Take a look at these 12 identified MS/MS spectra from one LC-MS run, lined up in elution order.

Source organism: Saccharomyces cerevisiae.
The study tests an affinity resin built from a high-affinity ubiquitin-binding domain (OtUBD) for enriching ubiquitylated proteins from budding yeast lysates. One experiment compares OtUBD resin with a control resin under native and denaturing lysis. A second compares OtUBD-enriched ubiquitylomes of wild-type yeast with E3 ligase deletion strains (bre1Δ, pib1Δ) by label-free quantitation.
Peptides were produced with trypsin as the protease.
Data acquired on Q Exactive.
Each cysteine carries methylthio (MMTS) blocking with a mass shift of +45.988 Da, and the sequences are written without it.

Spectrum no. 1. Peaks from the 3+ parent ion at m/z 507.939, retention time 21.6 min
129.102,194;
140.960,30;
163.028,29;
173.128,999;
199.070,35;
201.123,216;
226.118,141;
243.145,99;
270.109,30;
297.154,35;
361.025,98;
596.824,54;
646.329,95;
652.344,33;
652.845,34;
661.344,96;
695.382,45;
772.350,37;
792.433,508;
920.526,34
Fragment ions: 129.102 -> y(1)-18, 173.128 -> a(2), 201.123 -> b(2), 243.145 -> int(NK), 596.824 -> y(11)(2+), 646.329 -> int(PPEGHK), 652.344 -> y(12)-18(2+), 652.845 -> y(12)-18(2+)+i, 661.344 -> y(12)(2+), 695.382 -> y(6), 792.433 -> y(7), 920.526 -> y(8)
Match: SLESANKPPEGHKK (confidence 90%)
Elemental formula: C65H108N20O22; Calculated mass: 1520.7947 Da; Protein's organism: Saccharomyces cerevisiae; Precursor neutral mass: 1520.795 Da

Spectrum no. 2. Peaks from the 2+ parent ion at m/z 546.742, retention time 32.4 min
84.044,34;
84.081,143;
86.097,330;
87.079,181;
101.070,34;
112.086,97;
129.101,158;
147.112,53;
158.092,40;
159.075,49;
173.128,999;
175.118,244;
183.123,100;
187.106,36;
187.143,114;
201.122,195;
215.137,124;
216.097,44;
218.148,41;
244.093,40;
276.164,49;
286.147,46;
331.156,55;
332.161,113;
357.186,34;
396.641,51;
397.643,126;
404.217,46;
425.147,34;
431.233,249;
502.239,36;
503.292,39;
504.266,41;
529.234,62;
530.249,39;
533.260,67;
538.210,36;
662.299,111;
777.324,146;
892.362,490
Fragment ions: 84.044 -> immonium E-18, 86.097 -> immonium L/I, 101.070 -> immonium Q, 112.086 -> immonium R-17, 158.092 -> y(1)-17, 173.128 -> a(2), 175.118 -> y(1), 201.122 -> b(2), 276.164 -> y(2), 404.217 -> y(3), 533.260 -> y(4), 662.299 -> y(5), 777.324 -> y(6), 892.362 -> y(7)
Match: SLDDEEQTR (confidence 99%)
Elemental formula: C42H69N13O21; Calculated mass: 1091.4731 Da; Protein's organism: Saccharomyces cerevisiae; Precursor neutral mass: 1091.469 Da

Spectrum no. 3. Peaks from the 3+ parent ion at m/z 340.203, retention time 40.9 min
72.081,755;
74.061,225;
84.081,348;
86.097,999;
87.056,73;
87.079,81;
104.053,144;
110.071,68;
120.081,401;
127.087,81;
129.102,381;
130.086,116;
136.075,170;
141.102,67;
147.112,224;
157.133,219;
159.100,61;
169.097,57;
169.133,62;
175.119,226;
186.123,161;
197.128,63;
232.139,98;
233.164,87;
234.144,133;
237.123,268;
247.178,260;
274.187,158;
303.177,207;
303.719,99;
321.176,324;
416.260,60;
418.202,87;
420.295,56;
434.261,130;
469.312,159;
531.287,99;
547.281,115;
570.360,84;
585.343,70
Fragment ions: 72.081 -> immonium V, 74.061 -> y(1)(2+), 84.081 -> immonium K-17, 86.097 -> immonium L/I, 104.053 -> immonium M, 129.102 -> y(1)-18, 130.086 -> y(1)-17, 147.112 -> y(1), 197.128 -> b(2)-64, 234.144 -> y(2), 321.176 -> y(3), 434.261 -> y(4), 585.343 -> b(5)
Match: M(+15.99)IKPVISSK (confidence 98%)
Elemental formula: C45H83N11O13S; Calculated mass: 1017.5893 Da; Protein's organism: Saccharomyces cerevisiae; Precursor neutral mass: 1017.587 Da

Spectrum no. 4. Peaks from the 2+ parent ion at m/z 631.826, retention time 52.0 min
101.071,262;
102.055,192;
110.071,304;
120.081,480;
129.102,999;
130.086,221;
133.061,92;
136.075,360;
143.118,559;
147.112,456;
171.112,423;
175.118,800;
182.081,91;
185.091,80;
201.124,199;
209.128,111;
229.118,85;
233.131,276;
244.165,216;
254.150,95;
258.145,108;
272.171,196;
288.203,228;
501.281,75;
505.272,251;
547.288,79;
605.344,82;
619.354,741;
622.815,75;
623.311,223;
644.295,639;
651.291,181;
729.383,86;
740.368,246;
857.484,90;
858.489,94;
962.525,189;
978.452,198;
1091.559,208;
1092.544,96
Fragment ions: 102.055 -> immonium E, 120.081 -> immonium F, 175.118 -> y(1), 619.354 -> y(5), 622.815 -> prec-18(2+), 623.311 -> prec-17(2+), 644.295 -> b(5), 978.452 -> y(8)
Match: KRDEDFPLSR (confidence 90%)
Elemental formula: C54H87N17O18; Calculated mass: 1261.6415 Da; Protein's organism: Saccharomyces cerevisiae; Precursor neutral mass: 1261.637 Da

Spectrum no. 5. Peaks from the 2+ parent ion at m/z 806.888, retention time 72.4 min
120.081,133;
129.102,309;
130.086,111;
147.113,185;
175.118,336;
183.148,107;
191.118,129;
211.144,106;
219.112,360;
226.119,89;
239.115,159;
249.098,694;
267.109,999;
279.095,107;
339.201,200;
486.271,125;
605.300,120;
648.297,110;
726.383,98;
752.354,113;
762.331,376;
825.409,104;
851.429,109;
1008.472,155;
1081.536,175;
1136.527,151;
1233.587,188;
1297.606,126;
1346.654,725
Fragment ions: 120.081 -> immonium F, 129.102 -> y(1)-18, 130.086 -> y(1)-17, 147.113 -> y(1), 183.148 -> int(PI-28), 211.144 -> int(PI), 239.115 -> a(2), 249.098 -> b(2)-18, 267.109 -> b(2), 339.201 -> int(PIQ), 486.271 -> int(PIQF), 605.300 -> b(5), 648.297 -> y(6), 762.331 -> y(7), 851.429 -> b(7), 1008.472 -> y(9), 1136.527 -> y(10), 1346.654 -> y(12)
Match: (+42.01)-SHPIQFVNANNSDK (confidence 90%)
Elemental formula: C69H105N21O24; Calculated mass: 1611.7641 Da; Protein's organism: Saccharomyces cerevisiae; Precursor neutral mass: 1611.761 Da

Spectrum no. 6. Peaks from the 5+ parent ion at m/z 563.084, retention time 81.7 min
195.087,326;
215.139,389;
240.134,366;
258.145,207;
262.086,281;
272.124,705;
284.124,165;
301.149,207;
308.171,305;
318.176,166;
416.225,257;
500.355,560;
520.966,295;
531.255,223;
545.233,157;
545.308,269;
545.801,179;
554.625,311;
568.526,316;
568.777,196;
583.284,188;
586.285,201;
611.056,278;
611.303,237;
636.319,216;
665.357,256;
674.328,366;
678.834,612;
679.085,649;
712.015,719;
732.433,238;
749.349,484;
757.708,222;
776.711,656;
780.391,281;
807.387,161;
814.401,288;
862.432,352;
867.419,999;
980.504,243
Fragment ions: 272.124 -> b(3), 308.171 -> int(LGH), 554.625 -> y(15)(3+), 674.328 -> y(18)(3+), 712.015 -> y(19)(3+), 757.708 -> y(20)(3+), 776.711 -> y(21)(3+), 814.401 -> y(22)(3+)
Match: VGDVLGHLDEDTATSSGRPREETITR (confidence 90%)
Elemental formula: C115H191N37O45; Calculated mass: 2810.3795 Da; Protein's organism: Saccharomyces cerevisiae; Precursor neutral mass: 2810.384 Da

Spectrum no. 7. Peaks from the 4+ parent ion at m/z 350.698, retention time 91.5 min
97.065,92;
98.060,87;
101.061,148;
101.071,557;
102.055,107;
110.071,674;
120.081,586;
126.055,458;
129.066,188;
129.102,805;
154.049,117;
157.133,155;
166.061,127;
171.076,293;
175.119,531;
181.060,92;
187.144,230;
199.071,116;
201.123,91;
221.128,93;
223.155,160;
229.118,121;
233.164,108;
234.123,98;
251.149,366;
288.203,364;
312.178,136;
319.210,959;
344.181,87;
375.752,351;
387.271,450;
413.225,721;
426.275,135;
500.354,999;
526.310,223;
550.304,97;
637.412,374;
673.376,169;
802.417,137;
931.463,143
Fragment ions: 101.071 -> a(2), 102.055 -> immonium E, 110.071 -> immonium H, 120.081 -> immonium F, 129.066 -> b(2), 175.119 -> y(1), 312.178 -> y(2), 344.181 -> y(8)(3+), 413.225 -> y(3), 526.310 -> y(4), 673.376 -> y(5), 802.417 -> y(6), 931.463 -> y(7)
Match: GALKVEEFITHR (confidence 99%)
Elemental formula: C63H102N18O18; Calculated mass: 1398.7619 Da; Protein's organism: Saccharomyces cerevisiae; Precursor neutral mass: 1398.763 Da

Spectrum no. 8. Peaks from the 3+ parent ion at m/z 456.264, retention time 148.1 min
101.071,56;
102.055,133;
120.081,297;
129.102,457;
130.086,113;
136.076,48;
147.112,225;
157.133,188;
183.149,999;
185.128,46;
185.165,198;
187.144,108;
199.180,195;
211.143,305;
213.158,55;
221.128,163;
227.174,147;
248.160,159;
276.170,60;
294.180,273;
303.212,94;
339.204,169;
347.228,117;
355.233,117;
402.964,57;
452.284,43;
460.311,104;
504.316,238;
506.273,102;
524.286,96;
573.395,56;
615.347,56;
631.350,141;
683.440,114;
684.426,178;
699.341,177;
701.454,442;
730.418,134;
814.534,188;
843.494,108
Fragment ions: 102.055 -> immonium E, 120.081 -> immonium F, 129.102 -> y(1)-18, 130.086 -> y(1)-17, 147.112 -> y(1), 221.128 -> a(2), 276.170 -> y(2)-18, 294.180 -> y(2), 504.316 -> y(4), 506.273 -> b(4)-18, 524.286 -> b(4), 615.347 -> y(5)-18, 843.494 -> y(7)
Match: TFKFPLEPIFK (confidence 90%)
Elemental formula: C70H103N13O15; Calculated mass: 1365.7697 Da; Protein's organism: Saccharomyces cerevisiae; Precursor neutral mass: 1365.770 Da

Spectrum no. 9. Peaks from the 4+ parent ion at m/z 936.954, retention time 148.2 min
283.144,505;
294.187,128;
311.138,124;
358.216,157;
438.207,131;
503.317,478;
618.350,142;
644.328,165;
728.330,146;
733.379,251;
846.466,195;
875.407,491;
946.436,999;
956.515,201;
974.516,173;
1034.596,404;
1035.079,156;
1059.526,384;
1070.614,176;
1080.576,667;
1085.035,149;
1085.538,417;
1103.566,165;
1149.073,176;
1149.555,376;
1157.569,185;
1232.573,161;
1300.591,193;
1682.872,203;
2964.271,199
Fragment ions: 294.187 -> a(3), 438.207 -> b(7)(2+), 503.317 -> y(4), 618.350 -> y(5), 728.330 -> b(6), 733.379 -> y(6), 846.466 -> y(7), 875.407 -> b(7), 946.436 -> b(8), 956.515 -> y(8)-18, 974.516 -> y(8), 1059.526 -> b(9), 1085.035 -> y(18)-17(2+), 1085.538 -> y(9)-17, 1149.073 -> y(19)-17(2+), 1157.569 -> b(20)(2+), 1300.591 -> b(12)-18
Match: LAHYENFALGDSIQQEFVHNTDIQQLDDLKDK (confidence 90%)
Elemental formula: C165H250N44O56; Calculated mass: 3743.8067 Da; Protein's organism: Saccharomyces cerevisiae; Precursor neutral mass: 3743.787 Da

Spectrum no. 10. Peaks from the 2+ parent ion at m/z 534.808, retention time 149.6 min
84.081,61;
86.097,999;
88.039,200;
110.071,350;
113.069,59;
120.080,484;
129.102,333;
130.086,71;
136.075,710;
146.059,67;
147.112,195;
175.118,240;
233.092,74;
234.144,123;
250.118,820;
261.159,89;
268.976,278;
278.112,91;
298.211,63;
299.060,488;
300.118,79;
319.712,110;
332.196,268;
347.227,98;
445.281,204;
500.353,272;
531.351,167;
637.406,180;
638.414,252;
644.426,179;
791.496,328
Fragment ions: 84.081 -> immonium K-17, 86.097 -> immonium L/I, 120.080 -> immonium F, 129.102 -> y(1)-18, 130.086 -> y(1)-17, 136.075 -> immonium Y, 147.112 -> y(1), 234.144 -> y(2), 250.118 -> a(2), 261.159 -> int(FL), 278.112 -> b(2), 298.211 -> int(LAL), 332.196 -> int(FLA), 347.227 -> y(3), 445.281 -> int(FLAL), 531.351 -> y(5), 644.426 -> y(6), 791.496 -> y(7)
Match: NYFLALLSK (confidence 99%)
Elemental formula: C52H81N11O13; Calculated mass: 1067.6015 Da; Protein's organism: Saccharomyces cerevisiae; Precursor neutral mass: 1067.601 Da

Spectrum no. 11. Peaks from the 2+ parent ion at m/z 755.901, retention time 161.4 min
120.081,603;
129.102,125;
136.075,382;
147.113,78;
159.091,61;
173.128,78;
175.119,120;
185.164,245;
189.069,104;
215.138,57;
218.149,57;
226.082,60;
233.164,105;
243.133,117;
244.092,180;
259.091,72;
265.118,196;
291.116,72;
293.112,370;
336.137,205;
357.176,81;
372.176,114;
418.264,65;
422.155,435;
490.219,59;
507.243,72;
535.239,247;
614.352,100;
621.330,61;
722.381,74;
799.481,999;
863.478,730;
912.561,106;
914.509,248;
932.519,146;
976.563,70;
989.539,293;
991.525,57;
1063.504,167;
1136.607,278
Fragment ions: 120.081 -> immonium F, 136.075 -> immonium Y, 175.119 -> y(1), 215.138 -> int(EL-28), 243.133 -> int(EL), 259.091 -> int(EE), 265.118 -> a(2), 293.112 -> b(2), 372.176 -> int(EEL), 422.155 -> b(3), 507.243 -> a(4), 535.239 -> b(4), 799.481 -> y(7)-64, 863.478 -> y(7), 912.561 -> y(8)-64, 976.563 -> y(8)
Match: YEELIPFLLM(+15.99)AR (confidence 85%) or something unlisted (confidence 15%)
Elemental formula: C71H111N15O19S; Calculated mass: 1509.7901 Da; Protein's organism: Saccharomyces cerevisiae; Precursor neutral mass: 1509.787 Da
Likely co-fragmented peptide: SSSIFGPLTGFLER (2+), giving 621.330 -> y(5), 722.381 -> y(6), 932.519 -> y(8), 989.539 -> y(9), 1136.607 -> y(10)

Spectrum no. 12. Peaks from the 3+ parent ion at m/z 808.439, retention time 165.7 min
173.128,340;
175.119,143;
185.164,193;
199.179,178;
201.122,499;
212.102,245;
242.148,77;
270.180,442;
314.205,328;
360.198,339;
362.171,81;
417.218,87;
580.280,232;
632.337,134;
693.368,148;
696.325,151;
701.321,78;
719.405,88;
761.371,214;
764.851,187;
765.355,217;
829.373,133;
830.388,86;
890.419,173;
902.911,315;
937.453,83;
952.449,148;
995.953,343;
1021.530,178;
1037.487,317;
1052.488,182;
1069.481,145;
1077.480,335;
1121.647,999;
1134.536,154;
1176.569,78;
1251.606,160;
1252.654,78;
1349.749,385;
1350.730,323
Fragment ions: 173.128 -> a(2), 175.119 -> y(1), 201.122 -> b(2), 314.205 -> b(3), 362.171 -> int(TM(+15.99)L), 1121.647 -> y(9), 1349.749 -> y(11)
Match: SILVTM(+15.99)LEGNPMPELLMHIIR (confidence 85%) or something unlisted (confidence 15%)
Elemental formula: C107H183N27O30S3; Calculated mass: 2422.2786 Da; Protein's organism: Saccharomyces cerevisiae; Precursor neutral mass: 2422.295 Da